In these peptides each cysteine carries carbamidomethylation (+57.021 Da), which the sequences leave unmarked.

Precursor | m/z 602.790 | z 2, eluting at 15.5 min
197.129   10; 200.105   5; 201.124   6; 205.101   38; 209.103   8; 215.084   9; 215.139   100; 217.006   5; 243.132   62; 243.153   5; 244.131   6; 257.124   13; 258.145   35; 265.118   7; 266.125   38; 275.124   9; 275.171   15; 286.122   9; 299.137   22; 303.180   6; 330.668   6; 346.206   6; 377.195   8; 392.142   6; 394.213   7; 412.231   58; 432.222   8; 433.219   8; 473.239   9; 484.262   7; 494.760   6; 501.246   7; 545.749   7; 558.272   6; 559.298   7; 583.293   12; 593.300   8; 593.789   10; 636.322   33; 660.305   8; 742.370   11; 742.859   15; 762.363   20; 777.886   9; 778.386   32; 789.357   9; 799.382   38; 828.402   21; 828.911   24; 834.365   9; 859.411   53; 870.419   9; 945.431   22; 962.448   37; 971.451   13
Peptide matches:
  LEYYSHHQK (prob. 99%)
Mods: none | Molecular formula: C55H77N15O16 | Calculated mass: 1203.5673 Da | Bonds covered: 5 of 8 | Species: Leishmania mexicana | Order not fixed by the main ion series: L1-E2, S5-H6, Q8-K9
Identified fragments: 215.139 is a(2); 243.132 is b(2); 258.145 is y(2)-17; 266.125 is int. HQ; 275.124 is int. HH; 275.171 is y(2); 412.231 is y(3); 593.789 is prec-18^2+; 636.322 is y(5); 799.382 is y(6); 962.448 is y(7)

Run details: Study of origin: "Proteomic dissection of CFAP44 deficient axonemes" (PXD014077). Sampled organism(s): Leishmania mexicana MHOM/GT/2001/U1103. Recorded for this sample: strain: MHOM/GT/2001/U1103 Cas9 T7; material: flagellar skeletons (axonemes) of promastigotes; genotype: parental (Cas9 T7); extract: detergent- and salt-insoluble flagellar skeleton fraction. Proteins were cut into peptides with trypsin. Mass spectrometer Q Exactive, fragmentation HCD.